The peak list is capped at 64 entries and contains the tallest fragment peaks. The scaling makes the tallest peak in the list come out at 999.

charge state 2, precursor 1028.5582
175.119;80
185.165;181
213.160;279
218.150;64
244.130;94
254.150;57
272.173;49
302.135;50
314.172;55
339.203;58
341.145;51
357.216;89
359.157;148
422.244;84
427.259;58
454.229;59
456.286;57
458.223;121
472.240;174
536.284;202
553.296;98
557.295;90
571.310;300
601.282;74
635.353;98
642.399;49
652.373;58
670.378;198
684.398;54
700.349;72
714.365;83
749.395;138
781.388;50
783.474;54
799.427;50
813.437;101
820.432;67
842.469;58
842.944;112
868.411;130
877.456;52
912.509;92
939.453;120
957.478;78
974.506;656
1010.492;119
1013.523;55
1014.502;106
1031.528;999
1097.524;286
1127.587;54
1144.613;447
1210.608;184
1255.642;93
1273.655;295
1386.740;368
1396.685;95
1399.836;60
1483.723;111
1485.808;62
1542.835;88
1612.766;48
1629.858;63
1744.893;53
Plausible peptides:
#1 IVVDSGVLELGPGANVNGFAK: 0.99
Modified residues: none; Formula: C92H150N24O29; Calculated monoisotopic mass: 2055.1001 Da; Share of listed intensity explained: 68%; Backbone bonds with an ion: 17 of 20; Residues the ladder does not order: I1-V2, G18-F19, A20-K21
Explained peaks: 185.17 (a2); 213.16 (b2); 218.15 (y2); 244.13 (int. SGV); 302.14 (int. VDS); 314.17 (int. VVD); 357.22 (int. SGVL); 359.16 (int. VDSG); 422.24 (y4); 427.26 (b4); 536.28 (y5); 553.30 (b6-H2O); 571.31 (b6); 635.35 (y6); 652.37 (b7-H2O); 670.38 (b7); 749.40 (y7); 820.43 (y8); 877.46 (y9); 912.51 (b9); 957.48 (y10-NH3); 974.51 (y10); 1014.50 (y11-NH3); 1031.53 (y11); 1127.59 (y12-NH3); 1144.61 (y12); 1255.64 (y13-H2O); 1273.66 (y13); 1386.74 (y14); 1485.81 (y15); 1542.84 (y16); 1629.86 (y17); 1744.89 (y18)
Apparently also in the isolation window: ASLATESWLSAASFQETTR [z=2] - 175.12 (y1); 781.39 (y6); 868.41 (y7); 939.45 (y8); 1010.49 (y9); 1097.52 (y10); 1210.61 (y11); 1396.69 (y12); 1483.72 (y13); 1612.77 (y14)

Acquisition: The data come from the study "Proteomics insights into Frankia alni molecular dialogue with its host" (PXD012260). The sample was sourced from Frankia alni ACN14a. Conditions of this sample: strain: ACN14a. Proteins were cut into peptides with trypsin. The measurements were made on Q Exactive.